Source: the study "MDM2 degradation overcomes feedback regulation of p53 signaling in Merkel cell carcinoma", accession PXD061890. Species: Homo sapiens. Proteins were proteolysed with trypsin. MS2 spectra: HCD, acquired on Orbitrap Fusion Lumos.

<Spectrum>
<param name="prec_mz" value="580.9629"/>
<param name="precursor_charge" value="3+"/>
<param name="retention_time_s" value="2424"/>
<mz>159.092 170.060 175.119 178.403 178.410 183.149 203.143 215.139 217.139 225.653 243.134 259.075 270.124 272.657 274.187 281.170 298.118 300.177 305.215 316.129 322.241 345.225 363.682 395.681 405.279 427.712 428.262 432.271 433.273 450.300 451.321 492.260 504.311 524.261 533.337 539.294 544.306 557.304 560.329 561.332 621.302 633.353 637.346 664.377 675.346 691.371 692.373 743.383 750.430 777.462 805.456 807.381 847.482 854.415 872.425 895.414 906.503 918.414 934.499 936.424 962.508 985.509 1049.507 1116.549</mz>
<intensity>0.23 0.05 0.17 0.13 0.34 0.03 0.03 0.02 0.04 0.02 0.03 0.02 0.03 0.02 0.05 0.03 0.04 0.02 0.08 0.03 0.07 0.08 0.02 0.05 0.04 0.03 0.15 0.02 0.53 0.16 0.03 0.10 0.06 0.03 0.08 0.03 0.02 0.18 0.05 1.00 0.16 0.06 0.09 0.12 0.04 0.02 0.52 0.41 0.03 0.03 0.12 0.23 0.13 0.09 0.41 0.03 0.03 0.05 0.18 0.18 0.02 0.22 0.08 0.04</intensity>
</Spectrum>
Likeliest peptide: (+304.21)-QQMLEWEM(+15.99)AVR
Estimated confidence: 0.99
Other contenders: none
Modifications: a TMTpro tag on the N-terminus and oxidation on M8; Formula: C69[13C]7H122N18[15N]2O22S2; Monoisotopic mass: 1739.8660 Da; Precursor error: +0.5 ppm; Intensity explained: 76%; Bonds covered: 10 of 10; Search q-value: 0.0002; Protein match: Spectrin beta chain, non-erythrocytic 2 (SPTBN2, O15020); Location: 1425-1435; Measured neutral mass: 1739.867 Da; Order not shown by the fragments: none
Peak labels: y1 175.119 | y2 274.187 | y3 345.225 | y4 492.260 | y5 621.302 | y6 807.381 | y7 936.424 | y8 1049.507 | b1 433.273 | b2 561.332 | b3 692.373 | b4 805.456 | b5 934.499 | y4-CH4SO 428.262 | y5-CH4SO 557.304 | y6-CH4SO 743.383 | y6-NH3^2 395.681 | y7-CH4SO 872.425 | y7-H2O 918.414 | y8-CH4SO 985.509 | y9-CH4SO 1116.549 | b2-NH3 544.306 | b3-NH3 675.346 | a1 405.279 | a2 533.337 | a3 664.377 | a4 777.462 | a5 906.503 | int LE-CO 215.139 | int LE 243.134 | int EW-H2O 298.118 | int EW 316.129 | immonium W 159.092 | tag ion 305.215